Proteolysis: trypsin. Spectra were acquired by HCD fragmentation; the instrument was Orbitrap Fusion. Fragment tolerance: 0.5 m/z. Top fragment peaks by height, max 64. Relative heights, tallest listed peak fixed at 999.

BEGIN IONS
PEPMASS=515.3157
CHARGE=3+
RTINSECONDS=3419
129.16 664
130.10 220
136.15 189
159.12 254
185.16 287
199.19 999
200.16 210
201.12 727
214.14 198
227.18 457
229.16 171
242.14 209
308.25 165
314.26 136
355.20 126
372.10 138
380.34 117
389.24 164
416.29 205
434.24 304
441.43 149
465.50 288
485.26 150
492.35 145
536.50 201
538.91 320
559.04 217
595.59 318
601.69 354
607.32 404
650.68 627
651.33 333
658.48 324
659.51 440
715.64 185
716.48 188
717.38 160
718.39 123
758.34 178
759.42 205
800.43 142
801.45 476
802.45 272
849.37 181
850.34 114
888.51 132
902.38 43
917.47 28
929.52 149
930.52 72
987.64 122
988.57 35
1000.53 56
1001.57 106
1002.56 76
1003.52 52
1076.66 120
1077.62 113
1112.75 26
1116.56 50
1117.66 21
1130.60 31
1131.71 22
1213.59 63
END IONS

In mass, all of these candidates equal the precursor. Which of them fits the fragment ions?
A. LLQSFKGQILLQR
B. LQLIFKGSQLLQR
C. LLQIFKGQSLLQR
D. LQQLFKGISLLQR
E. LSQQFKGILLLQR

(C)
Tally of matched b and y ions: 8 for A, 12 for B, 14 for C, 5 for D and 4 for E.

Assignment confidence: very strong, 99%
Fragment ions:
199.19	a2
227.18	b2
355.20	b3
416.29	y3
465.50	y8++
538.91	y9++
595.59	y10++
659.51	y11++
800.43	b7
801.45	y7
802.45	y7 M+1
929.52	y8
930.52	y8 M+1
1076.66	y9